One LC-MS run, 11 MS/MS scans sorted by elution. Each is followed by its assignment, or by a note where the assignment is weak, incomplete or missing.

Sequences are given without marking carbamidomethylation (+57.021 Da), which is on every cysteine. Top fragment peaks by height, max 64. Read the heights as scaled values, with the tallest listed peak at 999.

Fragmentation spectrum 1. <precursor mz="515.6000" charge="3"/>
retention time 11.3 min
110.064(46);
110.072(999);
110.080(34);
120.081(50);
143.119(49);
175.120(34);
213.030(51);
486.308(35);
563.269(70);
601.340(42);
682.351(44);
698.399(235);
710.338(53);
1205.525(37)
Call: (-17.03)-QRGTHFHPGVNVGR
Probability correct: 0.90
PTMs: cyclisation to pyroglutamate on the N-terminus
Monoisotopic mass: 1543.7756 Da
Precursor error: +1.6 ppm
Backbone bonds with an ion: 5 of 13
Neutral mass: 1543.778 Da
Stretches of unproven order: Q1-H5, G9-G13
Peak assignments: Imm-H (110.072), Imm-F (120.081), y_1 (175.120), b_5 (563.269), y_6 (601.340), y_7 (698.399), b_6 (710.338)

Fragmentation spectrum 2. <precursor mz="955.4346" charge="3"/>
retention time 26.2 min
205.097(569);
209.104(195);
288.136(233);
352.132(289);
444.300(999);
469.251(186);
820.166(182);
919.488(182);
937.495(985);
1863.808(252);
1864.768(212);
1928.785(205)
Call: GFM(+15.99)M(+15.99)TAHAYTADQNLQDGPHSDLRR
Probability correct: 0.60
Neutral mass: 2863.282 Da
Peak assignments: b_2 (205.097), int(AH) (209.104), b_3-CH4SO (288.136), b_3 (352.132), y_3 (444.300), y_8^2 (469.251), y_8-H2O (919.488), y_8 (937.495)

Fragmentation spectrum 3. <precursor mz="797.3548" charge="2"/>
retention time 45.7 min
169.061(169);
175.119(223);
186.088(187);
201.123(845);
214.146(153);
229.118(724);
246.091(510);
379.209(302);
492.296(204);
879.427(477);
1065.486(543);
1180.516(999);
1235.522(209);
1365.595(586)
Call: VEGQDGEEEELGFR
Probability correct: 0.99
PTMs: none
Monoisotopic mass: 1592.6954 Da
Precursor error: -0.2 ppm
Backbone bonds with an ion: 7 of 13
Neutral mass: 1592.695 Da
Stretches of unproven order: V1-E2, G3-Q4, G6-E7, G12-F13
Peak assignments: y_1 (175.119), int(GQ) (186.088), a_2 (201.123), b_2 (229.118), y_3 (379.209), y_4 (492.296), y_7 (879.427), y_9 (1065.486), y_10 (1180.516), y_12 (1365.595)

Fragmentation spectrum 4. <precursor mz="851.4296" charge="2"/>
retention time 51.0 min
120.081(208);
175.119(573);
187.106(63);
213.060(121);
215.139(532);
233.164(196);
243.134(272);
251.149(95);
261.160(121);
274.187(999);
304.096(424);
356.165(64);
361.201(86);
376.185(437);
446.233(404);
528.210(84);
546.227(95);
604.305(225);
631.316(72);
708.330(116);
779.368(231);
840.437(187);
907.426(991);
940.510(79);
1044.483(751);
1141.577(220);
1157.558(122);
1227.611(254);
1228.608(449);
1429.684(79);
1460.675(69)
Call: LFDVSGGSVHVGGTDVR
Probability correct: 0.90
PTMs: none
Monoisotopic mass: 1700.8482 Da
Precursor error: -2.1 ppm
Backbone bonds with an ion: 7 of 16
Neutral mass: 1700.845 Da
Stretches of unproven order: L1-F2, S5-V9, H10-V11, G12-D15
Peak assignments: Imm-F (120.081), y_1 (175.119), a_2 (233.164), b_2 (261.160), y_2 (274.187), b_3 (376.185), y_6 (604.305), y_8 (840.437), y_13 (1227.611)
Probable second peptide in the scan: EIMGDIHGAAFDAAER/2 at m/z 851.90, with b_2 (243.134), y_4 (446.233), b_5 (546.227), y_6 (708.330), y_7 (779.368), y_9 (907.426), y_10 (1044.483)

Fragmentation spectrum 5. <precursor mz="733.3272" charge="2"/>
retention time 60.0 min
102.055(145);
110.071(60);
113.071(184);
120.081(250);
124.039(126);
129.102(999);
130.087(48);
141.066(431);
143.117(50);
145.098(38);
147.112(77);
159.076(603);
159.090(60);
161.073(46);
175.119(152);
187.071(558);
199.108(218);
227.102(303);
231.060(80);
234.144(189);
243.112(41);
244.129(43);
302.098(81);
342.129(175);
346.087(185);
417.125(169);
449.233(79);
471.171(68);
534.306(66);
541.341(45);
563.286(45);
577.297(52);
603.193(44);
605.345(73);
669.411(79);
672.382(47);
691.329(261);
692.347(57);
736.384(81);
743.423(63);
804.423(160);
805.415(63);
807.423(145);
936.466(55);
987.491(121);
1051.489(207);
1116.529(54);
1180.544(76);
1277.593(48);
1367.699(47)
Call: GMPEDEAMAM(+15.99)IVR
Probability correct: 0.90
PTMs: oxidation on M10
Monoisotopic mass: 1464.6411 Da
Precursor error: -0.9 ppm
Backbone bonds with an ion: 9 of 12
Neutral mass: 1464.640 Da
Stretches of unproven order: G1-M2, M10-V12
Peak assignments: Imm-E (102.055), a_2 (161.073), y_1 (175.119), y_4 (534.306), y_5 (605.345), y_6 (736.384), y_7-CH4SO (743.423), y_7 (807.423), y_8 (936.466), y_9-CH4SO (987.491), y_9 (1051.489), y_10 (1180.544), y_11 (1277.593)

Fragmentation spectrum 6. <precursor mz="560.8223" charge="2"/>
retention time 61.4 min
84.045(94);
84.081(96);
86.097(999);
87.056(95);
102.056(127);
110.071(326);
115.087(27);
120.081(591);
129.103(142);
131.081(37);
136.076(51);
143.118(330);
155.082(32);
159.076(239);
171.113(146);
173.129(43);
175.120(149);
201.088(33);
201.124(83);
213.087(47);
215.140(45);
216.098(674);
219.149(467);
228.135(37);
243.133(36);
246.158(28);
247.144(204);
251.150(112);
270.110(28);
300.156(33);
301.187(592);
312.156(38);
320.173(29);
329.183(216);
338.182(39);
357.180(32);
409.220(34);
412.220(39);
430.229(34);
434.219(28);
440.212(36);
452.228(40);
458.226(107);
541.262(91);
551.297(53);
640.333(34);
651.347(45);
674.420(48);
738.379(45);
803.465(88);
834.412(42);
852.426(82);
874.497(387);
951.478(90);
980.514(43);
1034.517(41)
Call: FVAETLATLR
Probability correct: 0.90
PTMs: none
Monoisotopic mass: 1119.6288 Da
Precursor error: +1.1 ppm
Backbone bonds with an ion: 4 of 9
Neutral mass: 1119.630 Da
Stretches of unproven order: F1-V2, T5-L9
Peak assignments: Imm-E-H2O (84.045), Imm-L/I (86.097), Imm-E (102.056), Imm-F (120.081), y_1 (175.120), a_2 (219.149), b_2 (247.144), int(VAE) (300.156), y_6 (674.420), y_7 (803.465), y_8 (874.497)

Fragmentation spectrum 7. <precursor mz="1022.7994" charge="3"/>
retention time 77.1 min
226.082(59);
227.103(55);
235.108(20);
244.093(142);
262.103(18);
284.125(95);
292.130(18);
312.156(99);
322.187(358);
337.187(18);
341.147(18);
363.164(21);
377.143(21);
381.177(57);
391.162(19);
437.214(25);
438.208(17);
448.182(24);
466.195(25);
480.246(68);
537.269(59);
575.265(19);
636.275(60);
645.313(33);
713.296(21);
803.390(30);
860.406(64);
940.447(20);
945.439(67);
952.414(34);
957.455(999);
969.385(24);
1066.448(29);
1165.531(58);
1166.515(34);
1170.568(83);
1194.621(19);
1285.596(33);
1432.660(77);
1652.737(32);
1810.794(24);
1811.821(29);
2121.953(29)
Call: SSSFGPEGPVPVDSAGYFDNVPGGTAHDFR
Probability correct: 0.90
PTMs: none
Monoisotopic mass: 3065.3791 Da
Precursor error: -0.9 ppm
Backbone bonds with an ion: 14 of 29
Neutral mass: 3065.376 Da
Stretches of unproven order: F4-G5, P6-V10, P11-D13, S14-A15, G16-Y17, N20-V21, G24-T25, A26-H27, F29-R30
Peak assignments: int(PE) (227.103), int(SF) (235.108), b_3-H2O (244.093), b_3 (262.103), int(GPE) (284.125), int(SFG) (292.130), int(PVD) (312.156), y_2 (322.187), int(GPEG) (341.147), int(FDN) (377.143), int(PEGP) (381.177), b_4-H2O (391.162), y_3 (437.214), b_5-H2O (448.182), b_5 (466.195), int(PEGPV) (480.246), y_5 (645.313), y_7 (803.390), y_8 (860.406), b_10 (945.439), y_9 (957.455), y_11 (1170.568), y_12 (1285.596), y_13 (1432.660), y_15 (1652.737), y_17 (1810.794), y_20 (2121.953)

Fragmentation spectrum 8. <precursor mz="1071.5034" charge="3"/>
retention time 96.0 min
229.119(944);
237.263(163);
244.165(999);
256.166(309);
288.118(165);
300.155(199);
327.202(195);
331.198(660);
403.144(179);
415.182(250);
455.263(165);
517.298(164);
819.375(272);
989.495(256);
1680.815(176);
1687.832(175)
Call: LDADTMTAIDEALGDTVNRDAENTYSVSPK
Probability correct: 0.60
Neutral mass: 3211.488 Da
Peak assignments: b_2 (229.119), y_2 (244.165), int(ADT) (288.118), b_3 (300.155), y_3 (331.198), int(DADT) (403.144), b_4 (415.182), y_5 (517.298), y_15 (1680.815)

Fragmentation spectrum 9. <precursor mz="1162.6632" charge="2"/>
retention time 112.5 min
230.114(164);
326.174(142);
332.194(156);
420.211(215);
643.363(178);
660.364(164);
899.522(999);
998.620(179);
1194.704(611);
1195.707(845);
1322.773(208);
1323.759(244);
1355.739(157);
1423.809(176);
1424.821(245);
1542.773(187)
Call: TGVAFLALQTGAPVVPVGLIGTDK
Probability correct: 0.90
PTMs: none
Monoisotopic mass: 2323.3151 Da
Precursor error: -1.4 ppm
Backbone bonds with an ion: 6 of 23
Neutral mass: 2323.312 Da
Stretches of unproven order: T1-A7, L8-Q9, G11-A12, P13-V15, P16-I20, G21-K24
Peak assignments: int(QT) (230.114), int(AFL) (332.194), y_4 (420.211), b_7 (660.364), y_9 (899.522), y_12 (1194.704), y_12+i (1195.707), y_14 (1322.773), y_15 (1423.809), y_15+i (1424.821)

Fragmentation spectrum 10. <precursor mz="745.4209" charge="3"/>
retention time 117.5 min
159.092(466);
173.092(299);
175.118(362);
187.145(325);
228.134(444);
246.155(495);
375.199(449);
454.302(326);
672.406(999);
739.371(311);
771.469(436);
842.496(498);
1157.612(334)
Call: VAGLLPQGELVDAEAVALLEAR
Probability correct: 0.90
PTMs: none
Monoisotopic mass: 2233.2318 Da
Precursor error: +4.1 ppm
Backbone bonds with an ion: 9 of 21
Neutral mass: 2233.241 Da
Stretches of unproven order: V1-G3, P6-V11, D12-E14, A17-L19
Peak assignments: y_1 (175.118), b_3 (228.134), y_2 (246.155), y_3 (375.199), b_5 (454.302), y_6 (672.406), y_7 (771.469), y_8 (842.496), y_11 (1157.612)

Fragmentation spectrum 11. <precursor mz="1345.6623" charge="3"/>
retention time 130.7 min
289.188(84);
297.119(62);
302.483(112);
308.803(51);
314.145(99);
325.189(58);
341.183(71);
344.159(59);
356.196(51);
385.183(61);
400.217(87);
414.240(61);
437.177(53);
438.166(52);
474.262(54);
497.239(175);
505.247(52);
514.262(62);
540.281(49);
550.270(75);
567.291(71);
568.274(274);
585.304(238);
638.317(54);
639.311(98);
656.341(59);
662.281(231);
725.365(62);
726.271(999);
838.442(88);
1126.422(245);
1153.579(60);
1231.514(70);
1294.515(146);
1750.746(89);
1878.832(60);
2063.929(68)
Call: SALQNAASIAALFLTTEAVVADKPEKTPAPMGDPSGGM(+15.99)DF
Probability correct: 0.55
Neutral mass: 4033.965 Da
Peak assignments: int(QNA) (314.145), int(DKP) (341.183), int(NAAS) (344.159), int(LQN) (356.196), int(QNAA) (385.183), b_4 (400.217), b_5-NH3 (497.239), b_5 (514.262), b_6-H2O (567.291), b_6-NH3 (568.274), b_6 (585.304), b_7-H2O (638.317), b_7-NH3 (639.311), b_7 (656.341), y_7-CH4SO (662.281), b_8-H2O (725.365), y_7 (726.271), b_9-H2O (838.442), y_11 (1126.422), y_13 (1294.515), y_20 (2063.929)

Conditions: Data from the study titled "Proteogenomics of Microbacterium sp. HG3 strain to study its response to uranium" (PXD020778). The sample is from Microbacterium sp. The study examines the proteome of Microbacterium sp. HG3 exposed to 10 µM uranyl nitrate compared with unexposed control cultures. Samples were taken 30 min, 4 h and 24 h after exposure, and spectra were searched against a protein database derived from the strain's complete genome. Cleavage enzyme: trypsin. Run on Q Exactive HF.